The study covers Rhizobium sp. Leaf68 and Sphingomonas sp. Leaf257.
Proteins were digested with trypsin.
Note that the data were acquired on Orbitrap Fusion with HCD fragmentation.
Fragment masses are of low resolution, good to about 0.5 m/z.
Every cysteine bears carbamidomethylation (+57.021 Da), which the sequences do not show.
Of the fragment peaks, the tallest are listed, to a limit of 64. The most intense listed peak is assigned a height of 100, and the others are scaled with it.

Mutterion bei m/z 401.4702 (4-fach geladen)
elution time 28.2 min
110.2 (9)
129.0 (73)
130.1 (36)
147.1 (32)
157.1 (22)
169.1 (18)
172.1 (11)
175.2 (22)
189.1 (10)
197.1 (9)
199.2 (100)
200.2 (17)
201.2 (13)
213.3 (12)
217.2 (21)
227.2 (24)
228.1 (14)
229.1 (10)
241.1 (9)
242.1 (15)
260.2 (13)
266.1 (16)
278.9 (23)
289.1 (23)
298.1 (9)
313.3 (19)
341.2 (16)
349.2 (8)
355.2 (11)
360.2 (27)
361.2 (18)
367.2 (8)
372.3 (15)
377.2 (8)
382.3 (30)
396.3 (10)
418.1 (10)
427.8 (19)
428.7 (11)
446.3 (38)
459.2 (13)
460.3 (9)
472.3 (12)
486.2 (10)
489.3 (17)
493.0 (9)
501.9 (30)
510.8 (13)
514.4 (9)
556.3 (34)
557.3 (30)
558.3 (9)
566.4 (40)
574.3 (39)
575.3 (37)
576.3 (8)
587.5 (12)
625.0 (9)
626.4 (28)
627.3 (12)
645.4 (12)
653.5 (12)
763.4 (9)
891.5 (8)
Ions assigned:
| m/z | ion |
|---|---|
| 147.1 | y1 |
| 260.2 | y2 |
| 626.4 | y5 |
| 763.4 | y6 |
| 382.3 | y6 2+ |
| 891.5 | y8 |
| 446.3 | y8 2+ |
| 510.8 | y9 2+ |
| 625.0 | y11 2+ |
| 653.5 | y12 2+ |
| 227.2 | b2 |
| 355.2 | b4 |
| 129.0 | y1-H2O |
| 242.1 | y2-H2O |
| 199.2 | a2 |
| 298.1 | b3 or y8 3+ |
| 489.3 | y4 or b10 2+ |
| 110.2 | Imm-H |
| 627.3 | y5 M+1 |
Match: LIAGVEEGAHHQTLK - 0.99
Mods: none; Molecular formula: C70H115N21O22; Monoisotopic mass: 1601.8526 Da; Precursor error: -0.5 ppm; Order not fixed by the main ion series: V5-E6, G8-A9, H11-T13